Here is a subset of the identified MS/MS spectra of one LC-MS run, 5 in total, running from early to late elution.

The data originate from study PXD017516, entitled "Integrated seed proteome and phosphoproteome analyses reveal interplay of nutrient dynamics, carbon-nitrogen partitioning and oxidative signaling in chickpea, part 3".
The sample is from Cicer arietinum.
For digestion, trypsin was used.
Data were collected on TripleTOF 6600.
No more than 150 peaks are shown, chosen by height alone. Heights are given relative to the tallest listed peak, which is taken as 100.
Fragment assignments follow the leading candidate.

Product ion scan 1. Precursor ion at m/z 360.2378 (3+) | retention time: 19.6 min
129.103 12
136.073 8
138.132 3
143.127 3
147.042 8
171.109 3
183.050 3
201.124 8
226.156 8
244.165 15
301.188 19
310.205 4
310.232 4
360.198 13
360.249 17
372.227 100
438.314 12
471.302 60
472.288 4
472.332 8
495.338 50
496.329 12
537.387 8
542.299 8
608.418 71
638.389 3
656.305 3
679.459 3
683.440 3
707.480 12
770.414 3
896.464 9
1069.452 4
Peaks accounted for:
244.17 y2 +PK
301.19 y3 +G
372.23 y4 +A
471.30 y5 +V
683.44 y7 +VL
495.34 b5
608.42 b6 +L
707.48 b7 +V
129.10 y1-H2O
226.16 y2-H2O
Peptide: AVKPVLVAGPK (very strong)
Chemical formula: C51H91N13O12; Monoisotopic mass: 1077.6910 Da; Mass error: +0.5 ppm; Precursor neutral mass: 1077.692 Da

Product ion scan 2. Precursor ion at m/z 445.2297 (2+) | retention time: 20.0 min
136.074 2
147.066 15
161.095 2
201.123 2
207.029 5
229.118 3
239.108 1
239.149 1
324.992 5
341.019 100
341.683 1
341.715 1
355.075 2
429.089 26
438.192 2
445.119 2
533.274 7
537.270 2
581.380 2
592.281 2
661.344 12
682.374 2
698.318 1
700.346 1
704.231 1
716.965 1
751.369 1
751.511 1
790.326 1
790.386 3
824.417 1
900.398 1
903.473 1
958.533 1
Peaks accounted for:
533.27 y4
661.34 y6 +GA
790.39 y7 +E
229.12 b2 +VE
698.32 b7-NH3
201.12 a2
Peptide: VEGAPNFR (strong)
Chemical formula: C39H60N12O12; Monoisotopic mass: 888.4454 Da; Mass error: -0.6 ppm; Precursor neutral mass: 888.445 Da

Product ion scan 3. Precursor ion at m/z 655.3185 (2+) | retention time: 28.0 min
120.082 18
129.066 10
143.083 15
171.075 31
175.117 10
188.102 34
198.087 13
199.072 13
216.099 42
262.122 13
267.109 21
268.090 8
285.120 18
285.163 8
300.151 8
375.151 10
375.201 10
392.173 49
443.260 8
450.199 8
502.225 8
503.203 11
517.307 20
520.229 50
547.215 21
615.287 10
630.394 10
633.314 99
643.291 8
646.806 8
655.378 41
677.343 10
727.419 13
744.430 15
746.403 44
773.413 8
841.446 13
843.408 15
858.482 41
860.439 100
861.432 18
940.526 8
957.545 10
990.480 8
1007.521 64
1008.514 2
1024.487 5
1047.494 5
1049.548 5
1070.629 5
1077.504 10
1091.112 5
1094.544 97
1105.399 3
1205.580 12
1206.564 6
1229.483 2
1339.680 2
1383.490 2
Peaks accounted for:
175.12 y1 +R
392.17 y3 +GC(cam)
520.23 y4 +Q
633.31 y5 +L
746.40 y6 +L
860.44 y7 +N
1007.52 y8 +F
1094.54 y9 +S
216.10 b2 +NT
450.20 b4 +SF
375.15 y3-NH3
503.20 y4-NH3
843.41 y7-NH3
990.48 y8-NH3
1077.50 y9-NH3
198.09 b2-H2O
199.07 b2-NH3
285.12 b3-H2O
547.22 b5-NH3
188.10 a2
646.81 precursor-NH3(2+)
375.20 int FNL
120.08 imm(F)
Peptide: NTSFNLLQGC(cam)R (very strong)
Chemical formula: C54H88N18O18S; Monoisotopic mass: 1308.6245 Da; Mass error: -1.5 ppm; Precursor neutral mass: 1308.622 Da

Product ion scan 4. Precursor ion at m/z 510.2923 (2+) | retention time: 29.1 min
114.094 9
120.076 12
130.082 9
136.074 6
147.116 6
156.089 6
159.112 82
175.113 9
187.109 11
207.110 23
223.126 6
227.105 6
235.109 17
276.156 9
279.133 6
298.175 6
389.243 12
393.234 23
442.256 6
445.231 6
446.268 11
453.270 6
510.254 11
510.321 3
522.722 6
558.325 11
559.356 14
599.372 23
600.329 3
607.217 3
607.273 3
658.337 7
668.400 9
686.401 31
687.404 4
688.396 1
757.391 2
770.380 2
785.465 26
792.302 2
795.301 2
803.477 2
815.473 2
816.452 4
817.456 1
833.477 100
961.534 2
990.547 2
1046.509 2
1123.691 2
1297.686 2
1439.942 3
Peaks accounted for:
276.16 y2 +EK
389.24 y3 +I
599.37 y5 +PL
686.40 y6 +S
833.48 y7 +F
187.11 b2 +SV
668.40 y6-H2O
815.47 y7-H2O
816.45 y7-NH3
159.11 a2
235.11 int FS
298.18 int SPL
453.27 int PLIE
687.40 y6 13C
817.46 y7-NH3 13C
Peptide: SVFSPLIEK (very strong)
Chemical formula: C48H78N10O14; Monoisotopic mass: 1018.5699 Da; Mass error: +0.1 ppm; Precursor neutral mass: 1018.570 Da

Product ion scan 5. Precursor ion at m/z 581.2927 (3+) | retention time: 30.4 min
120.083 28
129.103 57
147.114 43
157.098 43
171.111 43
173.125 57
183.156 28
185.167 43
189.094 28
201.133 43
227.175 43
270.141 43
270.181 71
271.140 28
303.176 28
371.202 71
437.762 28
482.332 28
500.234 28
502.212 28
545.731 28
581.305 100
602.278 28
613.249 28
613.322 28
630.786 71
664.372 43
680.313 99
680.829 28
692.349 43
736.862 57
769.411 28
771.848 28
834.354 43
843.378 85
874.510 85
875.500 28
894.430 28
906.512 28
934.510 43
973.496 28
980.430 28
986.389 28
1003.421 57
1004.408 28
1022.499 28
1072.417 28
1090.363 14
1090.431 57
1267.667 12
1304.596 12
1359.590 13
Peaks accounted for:
147.11 y1 +K
371.20 y3 +SH
613.32 y5 +LE
843.38 y7 +DD
1003.42 y8 +C(cam)
502.21 y8(2+)
1090.43 y9 +S
545.73 y9(2+)
602.28 y10(2+) +L
630.79 y11(2+) +G
680.31 y12(2+) +V
736.86 y13(2+) +L
157.10 b2 +GV
270.18 b3 +L
482.33 b5 +LV
986.39 y8-NH3
1072.42 y9-H2O
129.10 a2
227.18 int LL
Peptide: GVLLVGLSC(cam)DDLESHK (strong)
Chemical formula: C74H124N20O26S; Monoisotopic mass: 1740.8716 Da; Mass error: -8.8 ppm; Precursor neutral mass: 1740.856 Da